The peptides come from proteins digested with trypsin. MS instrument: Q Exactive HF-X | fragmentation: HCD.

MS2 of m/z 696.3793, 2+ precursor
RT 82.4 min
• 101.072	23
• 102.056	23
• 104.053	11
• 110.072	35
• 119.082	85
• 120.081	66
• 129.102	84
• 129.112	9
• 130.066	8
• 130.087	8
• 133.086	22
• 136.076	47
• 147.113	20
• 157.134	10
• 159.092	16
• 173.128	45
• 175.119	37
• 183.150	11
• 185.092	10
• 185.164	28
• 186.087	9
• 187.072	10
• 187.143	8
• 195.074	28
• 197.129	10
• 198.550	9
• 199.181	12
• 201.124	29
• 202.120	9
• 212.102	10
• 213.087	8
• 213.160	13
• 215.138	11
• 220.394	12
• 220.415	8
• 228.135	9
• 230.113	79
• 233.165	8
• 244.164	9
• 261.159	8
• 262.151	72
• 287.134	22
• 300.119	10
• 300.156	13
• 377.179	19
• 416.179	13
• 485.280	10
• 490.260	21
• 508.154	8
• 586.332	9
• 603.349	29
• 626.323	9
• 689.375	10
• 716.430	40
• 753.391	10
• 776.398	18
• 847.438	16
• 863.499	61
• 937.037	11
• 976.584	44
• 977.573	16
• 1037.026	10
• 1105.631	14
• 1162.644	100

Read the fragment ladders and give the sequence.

Precursor neutral mass is 1390.744 Da (m/z 696.3793, charge state 2+).

y-ion series, C-terminus onward, starting at 19.018 (water plus a proton):
y1 175.119: +156.101 = R
y2 262.151: +87.032 = S
y3 377.179: +115.028 = D
y4 490.260: +113.081 = L/I
y5 603.349: +113.089 = L/I
y6 716.430: +113.081 = L/I
y7 863.499: +147.069 = F
y8 976.584: +113.085 = L/I
y9 1105.631: +129.047 = E
y10 1162.644: +57.013 = G
Remaining mass between the last y ion and MH+: 229.11 = maybe Q + T; order not shown

With a proton (1.007) as the starting point, the b ladder from the N-terminus reads:
b2 230.113: +229.106 = maybe Q + T; order not shown
b3 287.134: +57.021 = G
b4 416.179: +129.045 = E

So far the sequence reads <gap 229.106>GELFLLLDSR, with masses in place of the unread parts. Any L could be I.

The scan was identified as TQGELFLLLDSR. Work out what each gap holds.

TQ weighs 229.106, for the gap of 229.106.
Its calculated mass is 1390.746 Da, and the precursor gives 1390.744.

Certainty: confident, 99%
Fragment ions: 101.072 [Q immonium], 102.056 [E immonium], 120.081 [F immonium], 129.112 [R immonium], 175.119 [y1], 186.087 [internal QG], 187.072 [internal GE], 202.120 [a2], 212.102 [b2-18], 213.087 [b2-17], 230.113 [b2], 233.165 [internal LF-28], 261.159 [internal LF], 262.151 [y2], 287.134 [b3], 300.156 [internal GEL], 377.179 [y3], 416.179 [b4], 490.260 [y4], 603.349 [y5], 716.430 [y6], 863.499 [y7], 976.584 [y8], 1105.631 [y9], 1162.644 [y10]